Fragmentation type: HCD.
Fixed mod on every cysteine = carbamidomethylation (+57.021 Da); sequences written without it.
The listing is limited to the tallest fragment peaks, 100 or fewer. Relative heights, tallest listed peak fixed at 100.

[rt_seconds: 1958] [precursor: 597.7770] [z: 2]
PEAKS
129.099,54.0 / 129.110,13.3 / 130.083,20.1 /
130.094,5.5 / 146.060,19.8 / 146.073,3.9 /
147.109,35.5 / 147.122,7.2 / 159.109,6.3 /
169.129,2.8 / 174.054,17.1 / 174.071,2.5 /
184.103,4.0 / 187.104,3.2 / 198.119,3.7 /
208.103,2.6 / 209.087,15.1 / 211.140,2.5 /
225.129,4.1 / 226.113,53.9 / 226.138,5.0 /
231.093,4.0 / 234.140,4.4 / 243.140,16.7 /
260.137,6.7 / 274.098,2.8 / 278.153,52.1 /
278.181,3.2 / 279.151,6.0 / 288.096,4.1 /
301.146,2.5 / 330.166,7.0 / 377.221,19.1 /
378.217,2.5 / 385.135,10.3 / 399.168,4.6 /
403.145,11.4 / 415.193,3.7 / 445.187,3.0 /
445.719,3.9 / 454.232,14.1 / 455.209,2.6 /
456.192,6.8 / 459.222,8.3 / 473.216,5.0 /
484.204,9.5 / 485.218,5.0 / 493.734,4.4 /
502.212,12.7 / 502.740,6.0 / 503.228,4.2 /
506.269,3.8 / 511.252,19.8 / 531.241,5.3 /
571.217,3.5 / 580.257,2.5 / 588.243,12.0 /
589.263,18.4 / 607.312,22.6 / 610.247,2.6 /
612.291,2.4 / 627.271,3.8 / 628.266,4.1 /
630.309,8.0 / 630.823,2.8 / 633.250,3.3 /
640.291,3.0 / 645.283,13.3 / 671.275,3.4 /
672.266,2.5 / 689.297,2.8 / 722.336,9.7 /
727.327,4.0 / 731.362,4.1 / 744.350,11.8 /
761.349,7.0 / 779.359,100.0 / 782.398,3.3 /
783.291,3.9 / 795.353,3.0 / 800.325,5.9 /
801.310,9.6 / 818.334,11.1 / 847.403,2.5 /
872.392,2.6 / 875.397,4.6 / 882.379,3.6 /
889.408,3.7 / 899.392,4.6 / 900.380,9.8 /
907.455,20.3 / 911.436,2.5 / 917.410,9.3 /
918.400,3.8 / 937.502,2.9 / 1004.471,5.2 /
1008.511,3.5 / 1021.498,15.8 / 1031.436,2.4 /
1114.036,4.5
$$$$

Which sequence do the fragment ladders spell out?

The neutral mass of the precursor (m/z 597.7770, 2+) is 1193.539 Da.

y-ion series, C-terminus onward, starting at 19.018 (water plus a proton):
y2 278.153: +259.135 = perhaps K + M (order unknown)
y3 377.221: +99.068 = V
y4 506.269: +129.048 = E
y5 607.312: +101.043 = T
y6 722.336: +115.024 = D
y7 779.359: +57.023 = G
y8 907.455: +128.096 = K
y9 1021.498: +114.043 = N
What is left from the last y ion to MH+: 173.05 = M with the terminal +42.01

The b ladder begins at 1.007 (a proton) and is read from the N-terminus:
b ion 473.216: +472.209 = residues left unassigned
b ion 588.243: +115.027 = D
b ion 689.297: +101.054 = T
b ion 818.334: +129.037 = E
b ion 917.410: +99.076 = V
Between the last b ion and the whole peptide (MH+ - H2O): 259.13 = perhaps K + M (order unknown)

From these steps alone: [Acetyl]-MNKGDTEV{259.135}.

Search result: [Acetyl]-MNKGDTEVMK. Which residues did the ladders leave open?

259.135 = MK (calculated 259.135)
The peptide's calculated mass is 1193.542 Da.

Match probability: 99%
Identified fragments:
278.153: y2
330.166: internal TEV
377.221: y3
399.168: b3-NH3
403.145: internal GDTE
415.193: internal NKGD
445.719: y8-NH3^2
454.232: y8^2
455.209: b4-H2O
456.192: b4-NH3
473.216: b4
502.740: y9-NH3^2
506.269: y4
511.252: y9^2
571.217: b5-NH3
588.243: b5
589.263: p-NH3^2
607.312: y5
671.275: b6-H2O
672.266: b6-NH3
689.297: b6
722.336: y6
761.349: y7-H2O
779.359: y7
800.325: b7-H2O
801.310: b7-NH3
818.334: b7
889.408: a8
899.392: b8-H2O
900.380: b8-NH3
907.455: y8
917.410: b8
1004.471: y9-NH3
1021.498: y9